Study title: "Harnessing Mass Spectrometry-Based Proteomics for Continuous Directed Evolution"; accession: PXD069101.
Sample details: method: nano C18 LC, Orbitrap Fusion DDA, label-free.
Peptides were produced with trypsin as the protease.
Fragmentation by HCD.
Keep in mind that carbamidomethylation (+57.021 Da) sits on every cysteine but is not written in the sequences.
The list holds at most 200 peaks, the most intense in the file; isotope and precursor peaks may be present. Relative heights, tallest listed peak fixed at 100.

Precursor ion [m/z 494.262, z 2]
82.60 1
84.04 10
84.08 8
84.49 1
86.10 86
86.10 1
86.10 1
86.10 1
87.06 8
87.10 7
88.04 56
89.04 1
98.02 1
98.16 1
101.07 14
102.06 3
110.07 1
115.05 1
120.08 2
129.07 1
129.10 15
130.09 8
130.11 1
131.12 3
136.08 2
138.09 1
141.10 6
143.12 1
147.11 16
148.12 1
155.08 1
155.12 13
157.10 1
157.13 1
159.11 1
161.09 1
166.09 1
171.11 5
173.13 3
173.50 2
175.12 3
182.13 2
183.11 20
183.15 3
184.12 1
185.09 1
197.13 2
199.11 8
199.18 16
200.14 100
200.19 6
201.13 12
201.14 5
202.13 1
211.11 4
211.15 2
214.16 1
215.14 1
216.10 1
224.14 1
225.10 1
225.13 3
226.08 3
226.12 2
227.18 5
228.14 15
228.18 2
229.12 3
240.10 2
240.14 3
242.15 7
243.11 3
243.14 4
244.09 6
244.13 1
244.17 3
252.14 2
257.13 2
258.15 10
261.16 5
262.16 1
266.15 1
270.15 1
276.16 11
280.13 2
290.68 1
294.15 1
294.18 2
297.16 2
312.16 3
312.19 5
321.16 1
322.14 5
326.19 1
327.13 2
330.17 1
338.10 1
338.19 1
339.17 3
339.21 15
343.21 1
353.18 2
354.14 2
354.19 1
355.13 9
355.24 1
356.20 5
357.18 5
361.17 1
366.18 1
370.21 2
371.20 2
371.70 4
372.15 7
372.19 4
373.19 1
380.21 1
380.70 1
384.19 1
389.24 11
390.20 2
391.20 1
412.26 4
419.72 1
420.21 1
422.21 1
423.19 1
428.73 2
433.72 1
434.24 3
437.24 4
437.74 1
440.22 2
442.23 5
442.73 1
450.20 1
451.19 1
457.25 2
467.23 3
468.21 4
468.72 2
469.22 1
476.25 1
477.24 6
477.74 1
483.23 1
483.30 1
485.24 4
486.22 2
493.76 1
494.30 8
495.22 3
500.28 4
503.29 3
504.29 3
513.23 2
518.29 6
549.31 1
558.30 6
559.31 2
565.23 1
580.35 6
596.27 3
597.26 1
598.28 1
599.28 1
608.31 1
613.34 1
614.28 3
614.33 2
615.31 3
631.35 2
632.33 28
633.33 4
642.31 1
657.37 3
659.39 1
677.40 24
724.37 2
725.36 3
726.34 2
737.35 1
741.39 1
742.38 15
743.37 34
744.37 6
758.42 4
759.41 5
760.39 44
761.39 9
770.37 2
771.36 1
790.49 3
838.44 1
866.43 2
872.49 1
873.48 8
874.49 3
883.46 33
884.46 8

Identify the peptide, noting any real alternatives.
#1 NLQNELEK: 99%

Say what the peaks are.
mz,ion
200.14,a2
86.10,immonium L/I
760.39,y6
743.37,y6-NH3
632.33,y5
147.11,y1
228.14,b2
742.38,y6-H2O
129.10,y1-H2O
101.07,immonium Q
276.16,y2
389.24,y3
258.15,y2-H2O
84.04,immonium E-H2O
761.39,y6 isotope
873.48,y7
84.08,immonium K-NH3
130.09,y1-NH3
87.06,a1
372.15,int QNE
242.15,int LQ
744.37,y6-NH3 isotope
518.29,y4
244.09,int NE
201.14,a2 isotope
356.20,b3
357.18,int NEL
437.24,y7 2+
633.33,y5 isotope
500.28,y4-H2O
485.24,int LQNE
372.19,y6-NH3 2+
243.14,int EL
211.11,b2-NH3
339.17,b3-NH3
615.31,y5-NH3
226.08,int NE-H2O
243.11,int QN
874.49,y7 isotope
225.13,int EL-H2O
102.06,immonium E
428.73,y7-NH3 2+
354.14,int QNE-H2O
486.22,int NELE
599.28,b5
214.16,int LQ-CO
215.14,int EL-CO
437.74,y7 2+ isotope
130.11,y1-H2O isotope
216.10,int NE-CO
148.12,y1 isotope
338.19,b3-H2O

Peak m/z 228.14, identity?
Assignment for m/z 228.14: b2, i.e. the first 2 residues (NL), charge 1+.

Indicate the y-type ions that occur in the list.
y1, y2, y3, y4, y5, y6 and y7.

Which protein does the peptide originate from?
Reticulon-like protein 1 (RTN1, Q04947), residues 285 to 292.

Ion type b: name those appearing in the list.
b2, b3 and b5.